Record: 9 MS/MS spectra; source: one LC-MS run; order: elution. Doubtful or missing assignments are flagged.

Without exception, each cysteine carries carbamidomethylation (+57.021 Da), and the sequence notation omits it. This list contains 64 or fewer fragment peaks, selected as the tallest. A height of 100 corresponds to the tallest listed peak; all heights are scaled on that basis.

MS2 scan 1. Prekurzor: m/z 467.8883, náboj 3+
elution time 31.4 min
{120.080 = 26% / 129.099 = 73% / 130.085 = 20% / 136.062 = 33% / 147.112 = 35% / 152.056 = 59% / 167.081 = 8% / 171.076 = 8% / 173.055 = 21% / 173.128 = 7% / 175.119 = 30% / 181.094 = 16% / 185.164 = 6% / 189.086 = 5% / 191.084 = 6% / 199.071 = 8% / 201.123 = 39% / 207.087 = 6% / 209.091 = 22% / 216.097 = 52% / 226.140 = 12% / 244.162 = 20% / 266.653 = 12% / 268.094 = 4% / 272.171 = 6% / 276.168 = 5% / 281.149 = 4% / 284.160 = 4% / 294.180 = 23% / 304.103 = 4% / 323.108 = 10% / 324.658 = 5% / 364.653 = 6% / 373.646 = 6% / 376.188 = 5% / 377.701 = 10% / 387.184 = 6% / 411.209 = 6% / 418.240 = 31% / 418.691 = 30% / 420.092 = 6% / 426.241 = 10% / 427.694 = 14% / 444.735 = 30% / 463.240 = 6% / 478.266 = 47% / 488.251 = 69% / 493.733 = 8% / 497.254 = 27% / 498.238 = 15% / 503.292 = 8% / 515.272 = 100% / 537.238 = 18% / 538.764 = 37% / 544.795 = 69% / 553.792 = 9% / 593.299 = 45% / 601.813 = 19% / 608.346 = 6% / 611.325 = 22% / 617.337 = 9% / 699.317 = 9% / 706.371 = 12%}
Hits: {"TNLSGRQS(ph)PSFK": 0.95}
Protein's organism: Homo sapiens
Assignments:
* 120.080 = F immonium
* 130.085 = y1-17
* 147.112 = y1
* 199.071 = b2-17
* 216.097 = b2
* 276.168 = y2-18
* 294.180 = y2
* 444.735 = y8-98(2+)
* 478.266 = y4
* 488.251 = y9-98(2+)
* 537.238 = y9(2+)
* 544.795 = y10-98(2+)
* 601.813 = y11-98(2+)
* 611.325 = b6-18

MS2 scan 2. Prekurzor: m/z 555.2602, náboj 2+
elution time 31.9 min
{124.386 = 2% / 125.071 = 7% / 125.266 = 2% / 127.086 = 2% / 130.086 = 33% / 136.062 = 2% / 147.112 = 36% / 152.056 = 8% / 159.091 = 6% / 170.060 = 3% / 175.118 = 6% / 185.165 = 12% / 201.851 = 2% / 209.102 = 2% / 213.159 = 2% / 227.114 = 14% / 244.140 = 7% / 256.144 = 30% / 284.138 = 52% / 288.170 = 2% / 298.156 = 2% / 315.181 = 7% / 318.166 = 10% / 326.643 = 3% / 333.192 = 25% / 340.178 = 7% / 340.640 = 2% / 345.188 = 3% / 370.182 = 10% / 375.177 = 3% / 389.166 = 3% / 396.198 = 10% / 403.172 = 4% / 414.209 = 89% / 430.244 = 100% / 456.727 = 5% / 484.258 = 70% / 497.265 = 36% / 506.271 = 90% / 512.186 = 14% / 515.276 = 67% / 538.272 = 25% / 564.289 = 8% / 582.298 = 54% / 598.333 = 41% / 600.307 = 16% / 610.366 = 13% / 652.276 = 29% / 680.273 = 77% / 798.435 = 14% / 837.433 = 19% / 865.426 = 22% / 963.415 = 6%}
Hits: {"SRTS(ph)PAPWK": 0.98}
Protein's organism: Homo sapiens
Assignments:
* 130.086 = y1-17
* 147.112 = y1
* 159.091 = W immonium
* 227.114 = b2-17
* 244.140 = b2
* 256.144 = PW-28 internal
* 284.138 = PW internal
* 315.181 = y2-18
* 333.192 = y2
* 340.178 = b7-98(2+)
* 340.640 = b6(2+)
* 345.188 = b3
* 389.166 = b7(2+)
* 414.209 = b4-98
* 430.244 = y3
* 484.258 = y4-17
* 506.271 = precursor-98(2+)
* 512.186 = b4
* 582.298 = b6-98
* 598.333 = y5
* 652.276 = a6
* 680.273 = b6
* 865.426 = b8-98
* 963.415 = b8

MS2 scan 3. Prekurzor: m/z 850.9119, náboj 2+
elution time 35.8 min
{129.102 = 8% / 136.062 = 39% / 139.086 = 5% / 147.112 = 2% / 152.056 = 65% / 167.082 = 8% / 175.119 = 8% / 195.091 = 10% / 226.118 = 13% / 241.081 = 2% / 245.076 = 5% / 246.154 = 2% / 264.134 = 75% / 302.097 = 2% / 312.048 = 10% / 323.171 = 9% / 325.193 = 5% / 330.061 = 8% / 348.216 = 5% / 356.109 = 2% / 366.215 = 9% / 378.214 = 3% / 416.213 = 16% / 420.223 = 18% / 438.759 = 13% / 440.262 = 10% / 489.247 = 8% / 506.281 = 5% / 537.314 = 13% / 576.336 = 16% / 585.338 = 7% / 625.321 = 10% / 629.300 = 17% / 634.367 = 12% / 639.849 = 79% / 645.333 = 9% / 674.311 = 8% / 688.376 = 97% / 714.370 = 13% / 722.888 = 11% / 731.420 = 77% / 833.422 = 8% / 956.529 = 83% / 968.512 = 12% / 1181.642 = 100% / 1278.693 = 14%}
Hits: {"ASS(ph)PPPQPQPPPPPAR": 0.90, "AS(ph)SPPPQPQPPPPPAR": 0.05}
Protein's organism: Homo sapiens
Assignments, taking the likeliest candidate:
* 175.119 = y1
* 226.118 = PQ internal
* 246.154 = y2
* 323.171 = PPQ internal
* 420.223 = PPPQ internal
* 440.262 = y4
* 537.314 = y5
* 634.367 = y6
* 639.849 = y12(2+)
* 645.333 = PPPQPQ internal
* 688.376 = y13(2+)
* 722.888 = y14-98(2+)
* 731.420 = y7
* 956.529 = y9
* 1181.642 = y11
* 1278.693 = y12

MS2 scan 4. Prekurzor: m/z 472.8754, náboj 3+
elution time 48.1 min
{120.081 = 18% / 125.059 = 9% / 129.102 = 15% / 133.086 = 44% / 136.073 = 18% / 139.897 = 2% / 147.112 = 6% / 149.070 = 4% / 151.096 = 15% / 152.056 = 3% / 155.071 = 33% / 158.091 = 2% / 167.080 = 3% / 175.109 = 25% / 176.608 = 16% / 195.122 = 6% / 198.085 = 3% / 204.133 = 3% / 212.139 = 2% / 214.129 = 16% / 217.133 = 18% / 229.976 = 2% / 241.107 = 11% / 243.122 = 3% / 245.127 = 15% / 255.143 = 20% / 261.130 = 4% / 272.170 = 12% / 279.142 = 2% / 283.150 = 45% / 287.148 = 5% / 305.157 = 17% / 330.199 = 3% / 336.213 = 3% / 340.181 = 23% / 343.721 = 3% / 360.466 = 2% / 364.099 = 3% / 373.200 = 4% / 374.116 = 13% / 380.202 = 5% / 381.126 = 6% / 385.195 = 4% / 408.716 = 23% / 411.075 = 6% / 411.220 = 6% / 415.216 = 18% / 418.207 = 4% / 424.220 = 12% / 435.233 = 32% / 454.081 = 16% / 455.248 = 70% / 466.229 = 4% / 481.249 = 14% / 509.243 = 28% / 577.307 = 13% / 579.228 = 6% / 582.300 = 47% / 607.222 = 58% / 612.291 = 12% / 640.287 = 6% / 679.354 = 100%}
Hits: {"RGS(ph)PEMPFYPR": 0.99}
Protein's organism: Homo sapiens
Assignments:
* 120.081 = F immonium
* 136.073 = Y immonium
* 158.091 = y1-17
* 214.129 = b2
* 217.133 = PF-28 internal
* 245.127 = PF internal
* 255.143 = y2-17
* 272.170 = y2
* 283.150 = b3-98
* 340.181 = y5(2+)
* 364.099 = b3-17
* 380.202 = b4-98
* 381.126 = b3
* 418.207 = y3-17
* 435.233 = y3
* 509.243 = b5-98
* 579.228 = a5
* 582.300 = y4
* 607.222 = b5
* 640.287 = b6-98
* 679.354 = y5

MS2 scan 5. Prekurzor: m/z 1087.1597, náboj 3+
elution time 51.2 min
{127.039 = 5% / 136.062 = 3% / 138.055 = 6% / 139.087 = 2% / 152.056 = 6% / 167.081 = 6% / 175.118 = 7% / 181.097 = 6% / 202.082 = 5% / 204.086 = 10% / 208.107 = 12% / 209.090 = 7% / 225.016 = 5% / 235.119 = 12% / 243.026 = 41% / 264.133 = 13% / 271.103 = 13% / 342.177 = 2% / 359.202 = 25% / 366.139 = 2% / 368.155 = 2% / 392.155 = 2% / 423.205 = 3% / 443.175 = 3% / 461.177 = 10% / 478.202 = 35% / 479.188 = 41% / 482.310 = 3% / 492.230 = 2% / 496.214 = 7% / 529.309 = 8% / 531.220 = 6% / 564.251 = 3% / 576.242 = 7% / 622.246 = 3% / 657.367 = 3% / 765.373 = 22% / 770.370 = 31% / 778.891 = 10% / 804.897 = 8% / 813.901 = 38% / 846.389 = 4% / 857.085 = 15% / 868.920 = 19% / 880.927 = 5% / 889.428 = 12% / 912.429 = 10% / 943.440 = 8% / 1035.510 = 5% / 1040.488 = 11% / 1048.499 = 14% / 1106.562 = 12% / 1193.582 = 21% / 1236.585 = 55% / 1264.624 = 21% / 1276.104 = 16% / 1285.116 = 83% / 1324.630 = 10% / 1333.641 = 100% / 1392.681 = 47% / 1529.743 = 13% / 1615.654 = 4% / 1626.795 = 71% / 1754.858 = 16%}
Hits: {"QPSNS(ph)PPPMSSAMIQPHGAASSSQFQGLPSR": 0.65, "QPS(ph)NSPPPMSSAMIQPHGAASSSQFQGLPSR": 0.35}
Protein's organism: Homo sapiens
Assignments, taking the likeliest candidate:
* 175.118 = y1
* 202.082 = SN internal
* 208.107 = b2-18
* 209.090 = b2-17
* 235.119 = PH internal
* 342.177 = y3-17
* 359.202 = y3
* 423.205 = PPPM internal
* 496.214 = b5-98
* 529.309 = y5
* 657.367 = y6
* 765.373 = y15(2+)
* 804.897 = y16-18(2+)
* 813.901 = y16(2+)
* 868.920 = y17-18(2+)
* 1035.510 = y20(2+)
* 1106.562 = y10
* 1193.582 = y11
* 1236.585 = y24(2+)
* 1264.624 = y12
* 1276.104 = y25-18(2+)
* 1285.116 = y25(2+)
* 1324.630 = y26-18(2+)
* 1333.641 = y26(2+)
* 1392.681 = y14
* 1529.743 = y15
* 1615.654 = b15-18
* 1626.795 = y16
* 1754.858 = y17

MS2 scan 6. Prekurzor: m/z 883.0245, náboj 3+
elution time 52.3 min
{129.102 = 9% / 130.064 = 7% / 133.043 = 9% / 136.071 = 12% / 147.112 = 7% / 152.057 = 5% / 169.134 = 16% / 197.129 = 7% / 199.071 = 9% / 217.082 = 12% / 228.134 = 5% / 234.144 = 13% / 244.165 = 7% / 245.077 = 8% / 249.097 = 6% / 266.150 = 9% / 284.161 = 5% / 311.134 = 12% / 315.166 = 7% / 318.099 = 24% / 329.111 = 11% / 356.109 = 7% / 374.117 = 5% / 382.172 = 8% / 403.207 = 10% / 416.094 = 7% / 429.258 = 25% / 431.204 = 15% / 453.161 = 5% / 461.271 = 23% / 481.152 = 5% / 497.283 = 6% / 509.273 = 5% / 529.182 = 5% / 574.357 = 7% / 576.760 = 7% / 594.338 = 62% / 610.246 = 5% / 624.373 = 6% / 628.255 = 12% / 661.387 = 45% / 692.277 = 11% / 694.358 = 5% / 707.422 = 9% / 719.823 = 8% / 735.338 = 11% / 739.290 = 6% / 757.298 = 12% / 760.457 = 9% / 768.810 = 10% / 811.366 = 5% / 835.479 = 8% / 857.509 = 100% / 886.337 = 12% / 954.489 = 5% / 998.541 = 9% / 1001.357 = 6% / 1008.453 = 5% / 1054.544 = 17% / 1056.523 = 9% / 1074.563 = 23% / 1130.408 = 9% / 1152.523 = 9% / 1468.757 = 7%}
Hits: {"SDIS(ph)DQEEDEESEGCPVSINLSK": 0.55, "S(ph)DISDQEEDEESEGCPVSINLSK": 0.45}
Protein's organism: Homo sapiens
Assignments, taking the likeliest candidate:
* 129.102 = y1-18
* 133.043 = C(cam) immonium
* 147.112 = y1
* 234.144 = y2
* 266.150 = PVS-18 internal
* 284.161 = PVS internal
* 315.166 = SIN internal
* 356.109 = EED-18 internal
* 374.117 = EED internal
* 429.258 = y8(2+)
* 461.271 = y4
* 509.273 = y9(2+)
* 574.357 = y5
* 624.373 = PVSINL internal
* 628.255 = b6-98
* 661.387 = y6
* 757.298 = b7-98
* 760.457 = y7
* 857.509 = y8
* 886.337 = b8-98
* 1074.563 = y10
* 1130.408 = b10-98

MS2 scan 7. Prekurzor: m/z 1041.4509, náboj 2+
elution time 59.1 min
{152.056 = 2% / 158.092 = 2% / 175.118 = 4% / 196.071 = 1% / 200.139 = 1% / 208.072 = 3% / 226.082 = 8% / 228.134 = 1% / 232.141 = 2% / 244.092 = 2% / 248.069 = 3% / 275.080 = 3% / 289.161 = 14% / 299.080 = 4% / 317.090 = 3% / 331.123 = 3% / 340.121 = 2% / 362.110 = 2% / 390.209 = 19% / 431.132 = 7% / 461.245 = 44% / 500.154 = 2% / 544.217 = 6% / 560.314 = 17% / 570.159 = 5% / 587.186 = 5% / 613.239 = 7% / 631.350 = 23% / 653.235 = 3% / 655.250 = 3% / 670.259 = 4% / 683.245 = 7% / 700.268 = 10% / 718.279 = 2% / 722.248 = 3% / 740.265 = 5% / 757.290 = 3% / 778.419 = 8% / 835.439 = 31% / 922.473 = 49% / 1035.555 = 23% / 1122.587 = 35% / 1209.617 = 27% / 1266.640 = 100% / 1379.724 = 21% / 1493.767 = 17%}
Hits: {"SSS(ph)SCNLGSSLSGFAVATGGR": 0.40, "SS(ph)SSCNLGSSLSGFAVATGGR": 0.30, "SSSS(ph)CNLGSSLSGFAVATGGR": 0.20, "S(ph)SSSCNLGSSLSGFAVATGGR": 0.05}
Protein's organism: Homo sapiens
Assignments, taking the likeliest candidate:
* 158.092 = y1-17
* 175.118 = y1
* 200.139 = NL-28 internal
* 228.134 = NL internal
* 232.141 = y2
* 244.092 = b3-98
* 248.069 = SC internal
* 275.080 = CN internal
* 289.161 = y3
* 331.123 = b4-98
* 362.110 = SCN internal
* 390.209 = y4
* 461.245 = y5
* 560.314 = y6
* 631.350 = y7
* 718.279 = b7-98
* 778.419 = y8
* 835.439 = y9
* 922.473 = y10
* 1035.555 = y11
* 1122.587 = y12
* 1209.617 = y13
* 1266.640 = y14
* 1379.724 = y15
* 1493.767 = y16

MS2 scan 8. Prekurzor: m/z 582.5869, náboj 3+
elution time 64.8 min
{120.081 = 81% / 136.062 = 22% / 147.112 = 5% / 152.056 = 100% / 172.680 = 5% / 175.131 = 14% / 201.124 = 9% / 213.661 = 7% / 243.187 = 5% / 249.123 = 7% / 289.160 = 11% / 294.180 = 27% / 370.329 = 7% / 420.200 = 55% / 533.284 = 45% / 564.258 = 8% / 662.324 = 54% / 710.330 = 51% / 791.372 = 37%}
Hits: {"T(ph)PLSEAEFEEIMNR": 0.95}
Protein's organism: Homo sapiens
Assignments:
* 120.081 = F immonium
* 201.124 = LS internal
* 289.160 = y2
* 294.180 = b3-98
* 420.200 = y3
* 533.284 = y4
* 662.324 = y5
* 710.330 = b7-98
* 791.372 = y6

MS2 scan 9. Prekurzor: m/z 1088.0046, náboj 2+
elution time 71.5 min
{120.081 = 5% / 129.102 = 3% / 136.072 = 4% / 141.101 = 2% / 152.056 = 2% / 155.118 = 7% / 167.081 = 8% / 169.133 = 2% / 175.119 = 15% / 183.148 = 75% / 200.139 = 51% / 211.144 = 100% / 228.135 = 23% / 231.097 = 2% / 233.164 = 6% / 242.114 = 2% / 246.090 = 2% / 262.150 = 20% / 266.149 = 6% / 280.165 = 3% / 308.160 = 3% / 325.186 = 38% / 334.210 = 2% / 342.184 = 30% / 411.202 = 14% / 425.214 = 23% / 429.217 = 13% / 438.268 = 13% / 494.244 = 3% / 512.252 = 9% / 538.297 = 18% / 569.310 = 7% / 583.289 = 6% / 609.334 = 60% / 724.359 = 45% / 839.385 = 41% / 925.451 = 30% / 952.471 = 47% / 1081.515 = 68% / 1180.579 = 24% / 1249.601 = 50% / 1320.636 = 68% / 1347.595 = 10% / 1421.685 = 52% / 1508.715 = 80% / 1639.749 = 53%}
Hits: {"NLPIMSTAS(ph)VEIDDALYSR": 0.99}
Protein's organism: Homo sapiens
Assignments:
* 175.119 = y1
* 183.148 = LP-28 internal
* 200.139 = a2
* 211.144 = LP internal
* 228.135 = b2
* 262.150 = y2
* 308.160 = b3-17
* 325.186 = b3
* 342.184 = PIM internal
* 425.214 = y3
* 429.217 = PIMS internal
* 438.268 = b4
* 538.297 = y4
* 569.310 = b5
* 609.334 = y5
* 724.359 = y6
* 839.385 = y7
* 925.451 = y17-98(2+)
* 952.471 = y8
* 1081.515 = y9
* 1180.579 = y10
* 1249.601 = y11-98
* 1320.636 = y12-98
* 1421.685 = y13-98
* 1508.715 = y14-98
* 1639.749 = y15-98

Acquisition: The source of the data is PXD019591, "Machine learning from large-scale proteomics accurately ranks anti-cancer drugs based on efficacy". Species of origin: Homo sapiens. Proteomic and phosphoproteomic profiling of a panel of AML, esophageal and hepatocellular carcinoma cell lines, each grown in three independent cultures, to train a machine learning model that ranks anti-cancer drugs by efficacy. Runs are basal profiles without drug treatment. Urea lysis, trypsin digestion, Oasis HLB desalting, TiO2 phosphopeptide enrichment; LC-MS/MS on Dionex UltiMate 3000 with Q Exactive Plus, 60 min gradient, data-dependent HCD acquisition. The sample was digested using trypsin. The experiment used Q Exactive Plus as its mass spectrometer.